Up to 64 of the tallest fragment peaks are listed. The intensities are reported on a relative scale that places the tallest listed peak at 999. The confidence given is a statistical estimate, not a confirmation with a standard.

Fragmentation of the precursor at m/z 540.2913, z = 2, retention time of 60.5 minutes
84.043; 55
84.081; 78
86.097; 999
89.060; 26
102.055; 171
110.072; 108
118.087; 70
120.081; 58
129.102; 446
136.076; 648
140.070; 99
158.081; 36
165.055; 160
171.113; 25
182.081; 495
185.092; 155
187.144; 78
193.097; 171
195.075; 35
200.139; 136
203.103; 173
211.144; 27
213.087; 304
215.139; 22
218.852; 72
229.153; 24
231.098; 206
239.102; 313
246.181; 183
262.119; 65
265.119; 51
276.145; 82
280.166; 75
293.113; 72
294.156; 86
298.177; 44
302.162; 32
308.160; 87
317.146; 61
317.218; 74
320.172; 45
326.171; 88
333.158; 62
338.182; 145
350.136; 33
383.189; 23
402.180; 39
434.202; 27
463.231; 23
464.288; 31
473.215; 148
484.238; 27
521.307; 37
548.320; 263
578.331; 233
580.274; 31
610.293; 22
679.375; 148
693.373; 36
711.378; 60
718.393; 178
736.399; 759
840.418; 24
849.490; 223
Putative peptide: ETIGTGGFAKV
Certainty: near certain, 99%
Chemical formula: C48H78N12O16
Explained intensity: 51%
Protein: Maternal embryonic leucine zipper kinase (MELK, Q14680)
Protein positions: 15-25
Taxon: Homo sapiens
Ions assigned:
mz,ion
84.043,immonium E-H2O
84.081,immonium K-NH3
86.097,immonium L/I
102.055,a1
118.087,y1
120.081,immonium F
171.113,IG internal
187.144,TI-CO internal
200.139,AK internal
203.103,a2
213.087,b2-H2O
215.139,TI internal
229.153,y2-NH3
231.098,b2
246.181,y2
262.119,GGF internal
317.218,y3
326.171,b3-H2O
333.158,GGFA internal
383.189,b4-H2O
464.288,y4
484.238,b5-H2O
521.307,y5
578.331,y6
679.375,y7
718.393,y8-H2O
736.399,y8
849.490,y9

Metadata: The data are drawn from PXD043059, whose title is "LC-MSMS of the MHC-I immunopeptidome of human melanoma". The sample derives from Homo sapiens. Conditions of this sample: extract: MHC class I immunoprecipitated peptides. Undigested sample; no protease applied. What were the spectra measured on? orbitrap.